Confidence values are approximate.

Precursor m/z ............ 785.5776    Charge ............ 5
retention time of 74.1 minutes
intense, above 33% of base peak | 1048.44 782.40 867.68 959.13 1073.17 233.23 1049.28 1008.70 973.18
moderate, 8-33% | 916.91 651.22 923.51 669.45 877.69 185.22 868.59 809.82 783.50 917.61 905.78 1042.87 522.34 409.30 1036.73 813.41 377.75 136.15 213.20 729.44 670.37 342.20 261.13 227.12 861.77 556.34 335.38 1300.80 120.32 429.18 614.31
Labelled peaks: 1048.44 -> y27+++, 867.68 -> y22+++, 959.13 -> y16++, 233.23 -> a2, 1008.70 -> y17++ or b9, 973.18 -> y25+++, 923.51 -> b23+++, 669.45 -> b6, 877.69 -> y15++, 905.78 -> y23+++, 136.15 -> imm Y, 729.44 -> y7, 670.37 -> b6 isotope, 261.13 -> b2, 556.34 -> b5, 335.38 -> b6++, 1300.80 -> y22++, 614.31 -> y6
Assignment: FISAHLIPESDNPEDDKVYFFFRENAIDGEHSGK - 90%
Modifications: none; Molecular formula: C177H255N45O57; Monoisotopic mass: 3922.8438 Da; Error: +2.0 ppm; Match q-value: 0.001; Protein match: Semaphorin-3A (Sema3a, O08665); Location: 226-259; Taxon: Mus musculus; Measured neutral mass: 3922.852 Da; Stretches of unproven order: F1-I2, S3-H5, P8-E9, S10-D11, P13-V18, F20-R23, E24-I27, G29-K34

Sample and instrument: Derived from Mus musculus. Experimental condition: strain: Swiss; material: brain synaptic membrane fraction; time: postnatal day 15. The protease here was trypsin. Fragmentation by HCD; spectra measured on Orbitrap Fusion. Expect fragment mass errors of up to 0.5 m/z.